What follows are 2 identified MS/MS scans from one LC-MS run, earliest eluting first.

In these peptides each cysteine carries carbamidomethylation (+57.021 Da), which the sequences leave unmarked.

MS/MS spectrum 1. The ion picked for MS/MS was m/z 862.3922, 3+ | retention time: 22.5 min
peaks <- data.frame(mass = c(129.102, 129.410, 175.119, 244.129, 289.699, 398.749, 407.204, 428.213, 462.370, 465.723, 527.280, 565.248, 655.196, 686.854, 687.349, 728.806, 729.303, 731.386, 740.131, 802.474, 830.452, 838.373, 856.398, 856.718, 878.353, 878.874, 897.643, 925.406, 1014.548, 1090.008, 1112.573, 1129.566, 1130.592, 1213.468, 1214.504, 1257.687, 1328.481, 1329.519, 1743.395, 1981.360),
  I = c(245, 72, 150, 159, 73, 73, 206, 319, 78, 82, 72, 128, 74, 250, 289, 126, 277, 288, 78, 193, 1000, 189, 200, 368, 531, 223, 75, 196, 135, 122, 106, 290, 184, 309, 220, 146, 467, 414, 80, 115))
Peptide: SYRPGAVVPSDKN[Deamidated]CQSCLCTER
Estimated probability: 90%
Cleavages seen: 9 of 21
Ion assignments: {"175.119": "y1 +R", "565.248": "y4 +CTE", "1213.468": "y9", "1328.481": "y10 +N[Deamidated]", "728.806": "y11²⁺ +K", "878.353": "y14²⁺ +PSD", "407.204": "b3 +SYR", "731.386": "b7", "830.452": "b8 +V", "1014.548": "b10 +PS", "1129.566": "b11 +D", "686.854": "b13²⁺ +KN[Deamidated]", "856.398": "parent-H2O³⁺", "856.718": "parent-NH3³⁺", "244.129": "internal DK", "428.213": "internal PSDK"}

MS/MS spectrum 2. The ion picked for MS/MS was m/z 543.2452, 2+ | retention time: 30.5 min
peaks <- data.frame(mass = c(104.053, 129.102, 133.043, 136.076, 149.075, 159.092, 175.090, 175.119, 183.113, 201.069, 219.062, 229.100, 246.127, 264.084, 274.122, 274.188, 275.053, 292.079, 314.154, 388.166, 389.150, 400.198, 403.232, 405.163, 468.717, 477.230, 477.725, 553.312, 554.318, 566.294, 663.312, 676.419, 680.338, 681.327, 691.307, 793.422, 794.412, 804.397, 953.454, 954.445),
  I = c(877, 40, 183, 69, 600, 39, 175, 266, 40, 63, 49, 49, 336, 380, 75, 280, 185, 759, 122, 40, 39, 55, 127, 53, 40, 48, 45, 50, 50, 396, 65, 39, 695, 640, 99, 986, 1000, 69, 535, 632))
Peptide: MCLNYEVR isolated at M+1
Estimated probability: 85%
Cleavages seen: 7 of 7
Ion assignments: {"175.119": "y1 +R", "274.188": "y2 +V", "403.232": "y3 +E", "566.294": "y4 +Y", "680.338": "y5 +N", "793.422": "y6 +L", "953.454": "y7 +C", "477.230": "y7²⁺", "292.079": "b2 +MC", "405.163": "b3 +L", "663.312": "y5-NH3", "468.717": "y7-NH3²⁺", "264.084": "a2", "246.127": "internal CL-CO", "274.122": "internal CL", "388.166": "internal CLN", "104.053": "imm M", "133.043": "imm C(cam)", "136.076": "imm Y"}

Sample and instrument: Organism: Homo sapiens. Enzyme used for proteolysis: trypsin. Fragmentation mode: HCD.